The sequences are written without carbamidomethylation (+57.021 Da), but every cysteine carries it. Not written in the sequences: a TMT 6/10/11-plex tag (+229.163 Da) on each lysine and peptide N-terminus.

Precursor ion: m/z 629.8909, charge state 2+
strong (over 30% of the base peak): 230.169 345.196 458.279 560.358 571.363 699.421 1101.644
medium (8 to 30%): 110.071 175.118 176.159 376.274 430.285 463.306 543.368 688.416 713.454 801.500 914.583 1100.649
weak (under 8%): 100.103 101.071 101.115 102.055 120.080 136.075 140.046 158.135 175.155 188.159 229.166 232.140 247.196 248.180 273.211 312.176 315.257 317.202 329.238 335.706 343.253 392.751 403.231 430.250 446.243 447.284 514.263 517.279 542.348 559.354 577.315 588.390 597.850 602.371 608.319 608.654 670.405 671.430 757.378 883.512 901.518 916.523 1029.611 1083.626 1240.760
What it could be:
  DLLQPSK, confident, 99%
Elemental formula: C51[13C]8H101N11[15N]2O16 | Precursor error: -2.1 ppm | Matched intensity: 66% | Bonds covered: 6 of 6 | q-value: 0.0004 | Organism: Nematostella vectensis | Neutral mass: 1257.767 Da
Marked peaks:
101.071 → imm Q
230.169 → whole tag
317.202 → a_1
335.706 → y_4-H2O++
345.196 → b_1
376.274 → y_1
430.285 → a_2
458.279 → b_2
463.306 → y_2
542.348 → y_3-H2O
543.368 → a_3
560.358 → y_3
571.363 → b_3
670.405 → y_4-H2O
671.430 → a_4
688.416 → y_4
699.421 → b_4
801.500 → y_5
883.512 → b_6
914.583 → y_6

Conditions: Origin (species): Nematostella vectensis. Recorded for this sample: material: decellularized mesoglea (extracellular matrix). Protein digestion was performed with trypsin. Acquisition was done on Q Exactive.